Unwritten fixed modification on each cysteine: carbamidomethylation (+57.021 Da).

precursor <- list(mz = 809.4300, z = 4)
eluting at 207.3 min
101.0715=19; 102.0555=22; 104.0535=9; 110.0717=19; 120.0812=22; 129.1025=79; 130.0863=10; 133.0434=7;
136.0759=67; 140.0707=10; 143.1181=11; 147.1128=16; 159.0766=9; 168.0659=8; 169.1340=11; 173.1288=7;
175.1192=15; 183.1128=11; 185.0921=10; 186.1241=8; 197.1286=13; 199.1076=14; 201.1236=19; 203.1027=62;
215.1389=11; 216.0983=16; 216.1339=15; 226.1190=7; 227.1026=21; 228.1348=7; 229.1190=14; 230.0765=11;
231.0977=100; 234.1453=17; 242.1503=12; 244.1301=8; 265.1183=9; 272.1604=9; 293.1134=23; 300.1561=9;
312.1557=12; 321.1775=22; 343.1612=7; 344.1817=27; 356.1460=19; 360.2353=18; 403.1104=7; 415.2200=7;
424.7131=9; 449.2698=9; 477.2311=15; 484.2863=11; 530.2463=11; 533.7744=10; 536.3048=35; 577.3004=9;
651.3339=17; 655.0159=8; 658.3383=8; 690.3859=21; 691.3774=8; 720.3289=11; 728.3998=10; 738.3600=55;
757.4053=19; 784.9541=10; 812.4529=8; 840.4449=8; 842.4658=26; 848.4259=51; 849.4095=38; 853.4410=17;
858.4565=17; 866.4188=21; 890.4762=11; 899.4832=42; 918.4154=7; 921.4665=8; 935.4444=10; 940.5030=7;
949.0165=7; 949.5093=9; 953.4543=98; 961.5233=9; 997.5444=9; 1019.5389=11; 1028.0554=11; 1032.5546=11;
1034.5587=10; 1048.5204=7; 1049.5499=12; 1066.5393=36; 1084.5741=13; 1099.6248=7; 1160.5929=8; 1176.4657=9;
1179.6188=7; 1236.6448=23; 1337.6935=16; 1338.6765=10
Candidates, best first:
* TELADKVTKLQVELDNVTGLLSQSDSKSSK via the M+1 peak (likely)
* TELADKVTKLQVELDN[Deamidated]VTGLLSQSDSKSSK (unlikely)
Taxon: Homo sapiens; Precursor neutral mass: 3233.691 Da (M+1 peak)
Assigned peaks, assuming the first:
y1	147.1128
y2	234.1453
y3	321.1775
y4	449.2698
y5	536.3048
y6	651.3339
y7	738.3600
y8	866.4188
y9	953.4543
y9++	477.2311
y10	1066.5393
y10++	533.7744
y11	1179.6188
y12	1236.6448
y13	1337.6935
y26+++	940.5030
b2	231.0977
b3	344.1817
b4	415.2200
b5	530.2463
b6	658.3383
b7	757.4053
b8	858.4565
b10	1099.6248
b13++	728.3998
b14++	784.9541
b15++	842.4658
b16++	899.4832
b17++	949.0165
b19++	1028.0554
y1-H2O	129.1025
y1-NH3	130.0863
y2-H2O	216.1339
y8-H2O++	424.7131
y9-H2O	935.4444
y10-H2O	1048.5204
b8-H2O	840.4449
b16-H2O++	890.4762
b19-NH3++	1019.5389
a2	203.1027
int. TG	159.0766
int. VT-CO	173.1288
int. VT-H2O	183.1128
int. VT	201.1236
int. SQ	216.0983
int. QV	228.1348
int. VE	229.1190
int. DN	230.0765
int. LQ	242.1503
int. DK	244.1301
int. TGL	272.1604
int. LAD	300.1561
int. LDN	343.1612
immonium Q	101.0715
immonium E	102.0555

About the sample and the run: The sample was taken from Homo sapiens. The sample: material: peripheral blood mononuclear cells; treatment: inflammatory stimulation; extract: cytoplasmic protein fraction; method: Q Exactive, shotgun LC-MS/MS. Proteolytic enzyme: trypsin. Fragmentation was done with HCD.